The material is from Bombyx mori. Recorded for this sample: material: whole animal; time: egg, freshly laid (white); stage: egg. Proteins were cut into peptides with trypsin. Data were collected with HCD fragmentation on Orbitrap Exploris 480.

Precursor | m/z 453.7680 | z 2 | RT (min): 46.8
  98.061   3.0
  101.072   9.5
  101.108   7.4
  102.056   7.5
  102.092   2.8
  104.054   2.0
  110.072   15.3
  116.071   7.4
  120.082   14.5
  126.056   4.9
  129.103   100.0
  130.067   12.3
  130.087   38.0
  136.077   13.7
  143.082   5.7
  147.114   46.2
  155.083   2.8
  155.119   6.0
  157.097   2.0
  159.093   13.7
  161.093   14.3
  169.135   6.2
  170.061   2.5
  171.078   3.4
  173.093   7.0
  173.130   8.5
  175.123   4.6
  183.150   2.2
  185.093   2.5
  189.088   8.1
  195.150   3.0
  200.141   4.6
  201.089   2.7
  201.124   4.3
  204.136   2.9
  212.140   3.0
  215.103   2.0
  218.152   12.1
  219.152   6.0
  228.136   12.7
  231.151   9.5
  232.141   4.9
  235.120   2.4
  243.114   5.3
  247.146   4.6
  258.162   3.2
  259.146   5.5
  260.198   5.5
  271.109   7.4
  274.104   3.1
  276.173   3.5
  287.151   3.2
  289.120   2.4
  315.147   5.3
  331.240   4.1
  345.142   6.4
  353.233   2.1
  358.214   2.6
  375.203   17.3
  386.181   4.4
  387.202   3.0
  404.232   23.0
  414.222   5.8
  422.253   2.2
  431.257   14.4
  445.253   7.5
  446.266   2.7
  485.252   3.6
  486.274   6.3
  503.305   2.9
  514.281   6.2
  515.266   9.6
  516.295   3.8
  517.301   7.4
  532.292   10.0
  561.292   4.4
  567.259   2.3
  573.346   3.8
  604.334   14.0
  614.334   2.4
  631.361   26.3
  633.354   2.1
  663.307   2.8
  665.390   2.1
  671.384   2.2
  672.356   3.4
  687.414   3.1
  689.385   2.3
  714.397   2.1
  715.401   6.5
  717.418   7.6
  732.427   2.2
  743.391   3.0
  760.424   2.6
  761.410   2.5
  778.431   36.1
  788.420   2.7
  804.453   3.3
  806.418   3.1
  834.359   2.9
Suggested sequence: KFVQWAK
Confidence: confident
Alternatives: none found
Modified residues: none | Formula: C45H67N11O9 | Cleavages seen: 6 of 6 | From protein: Heparanase (A0A8R1WL61) | Measured neutral mass: 905.521 Da | Order taken from the database: none
Marked peaks:
imm. Q: 101.072
a1: 101.108
imm. F: 120.082
y1-H2O: 129.103
y1-NH3: 130.087
y1: 147.114
imm. W: 159.093
y2-H2O: 200.141
y2-NH3: 201.124
y2: 218.152
b2-H2O: 258.162
b2-NH3: 259.146
b2: 276.173
b3-NH3: 358.214
FVQ internal: 375.203
y3-NH3: 387.202
y3: 404.232
precursor-NH3^2: 445.253
VQWA internal: 485.252
b4-NH3: 486.274
b4: 503.305
y4-H2O: 514.281
y4-NH3: 515.266
y4: 532.292
y5-NH3: 614.334
y5: 631.361
b5-NH3: 672.356
b5: 689.385
a6: 732.427
b6-NH3: 743.391
b6: 760.424
y6-NH3: 761.410
y6: 778.431